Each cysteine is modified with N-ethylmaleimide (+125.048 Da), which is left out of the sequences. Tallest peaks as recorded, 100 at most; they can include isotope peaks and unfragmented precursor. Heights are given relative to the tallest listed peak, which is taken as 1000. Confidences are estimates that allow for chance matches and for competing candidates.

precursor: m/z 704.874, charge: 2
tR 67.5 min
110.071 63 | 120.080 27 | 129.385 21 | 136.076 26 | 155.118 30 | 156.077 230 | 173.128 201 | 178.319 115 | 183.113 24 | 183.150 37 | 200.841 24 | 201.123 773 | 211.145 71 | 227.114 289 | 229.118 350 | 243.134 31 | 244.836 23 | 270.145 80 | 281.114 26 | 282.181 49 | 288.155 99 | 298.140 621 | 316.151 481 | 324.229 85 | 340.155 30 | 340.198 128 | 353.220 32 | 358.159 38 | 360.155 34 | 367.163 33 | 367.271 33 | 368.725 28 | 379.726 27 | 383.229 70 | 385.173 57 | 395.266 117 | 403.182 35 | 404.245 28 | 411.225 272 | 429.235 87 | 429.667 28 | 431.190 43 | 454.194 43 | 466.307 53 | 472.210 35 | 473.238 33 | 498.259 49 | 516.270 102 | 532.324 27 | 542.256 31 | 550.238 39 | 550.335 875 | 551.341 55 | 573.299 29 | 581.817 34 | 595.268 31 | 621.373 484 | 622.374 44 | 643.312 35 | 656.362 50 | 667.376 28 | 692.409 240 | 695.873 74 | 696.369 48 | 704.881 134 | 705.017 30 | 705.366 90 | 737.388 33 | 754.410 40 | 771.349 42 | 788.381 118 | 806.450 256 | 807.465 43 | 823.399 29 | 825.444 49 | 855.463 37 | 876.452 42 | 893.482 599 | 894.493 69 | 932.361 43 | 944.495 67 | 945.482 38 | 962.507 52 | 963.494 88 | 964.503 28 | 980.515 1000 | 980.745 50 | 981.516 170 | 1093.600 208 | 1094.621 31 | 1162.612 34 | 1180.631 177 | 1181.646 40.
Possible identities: {"DLSLSSNAAPLIAH": "99%"}
PTMs: none
Calculated mass: 1407.7358 Da
Bonds covered: 11 of 13
Termini: one end was not made by the enzyme
Stretches of unproven order: D1-L2, P10-L11
Fragment assignments:
m/z 110.071: H immonium
m/z 156.077: y1
m/z 183.150: PL-28 internal
m/z 201.123: a2
m/z 211.145: PL internal
m/z 227.114: y2
m/z 229.118: b2
m/z 282.181: APL internal
m/z 288.155: a3
m/z 298.140: b3-18
m/z 316.151: b3
m/z 324.229: PLI internal
m/z 340.198: y3
m/z 353.220: AAPL internal
m/z 395.266: APLI internal
m/z 411.225: b4-18
m/z 429.235: b4
m/z 498.259: b5-18
m/z 516.270: b5
m/z 550.335: y5
m/z 551.341: y5 iso1
m/z 581.817: y12-18(2+)
m/z 621.373: y6
m/z 622.374: y6 iso1
m/z 692.409: y7
m/z 695.873: p-18(2+)
m/z 696.369: p-18(2+) iso1
m/z 771.349: b8-17
m/z 788.381: b8
m/z 806.450: y8
m/z 876.452: y9-17
m/z 893.482: y9
m/z 894.493: y9 iso1
m/z 962.507: y10-18
m/z 963.494: y10-17
m/z 964.503: y10-17 iso1
m/z 980.515: y10
m/z 981.516: y10 iso1
m/z 1093.600: y11
m/z 1162.612: y12-18
m/z 1180.631: y12

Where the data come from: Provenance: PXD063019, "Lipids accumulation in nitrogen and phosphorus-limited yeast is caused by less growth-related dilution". The study's record names Yarrowia lipolytica and Rhodotorula toruloides. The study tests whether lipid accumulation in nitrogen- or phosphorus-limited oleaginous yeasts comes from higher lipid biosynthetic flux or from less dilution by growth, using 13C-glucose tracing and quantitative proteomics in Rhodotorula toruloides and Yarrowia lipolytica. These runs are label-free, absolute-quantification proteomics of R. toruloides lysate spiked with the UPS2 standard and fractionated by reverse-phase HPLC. Sample conditions: strain: IFO0880; material: cells; method: label-free data-dependent acquisition, Orbitrap Fusion Lumos. Digestion protease: trypsin. The peptide ions were fragmented by HCD.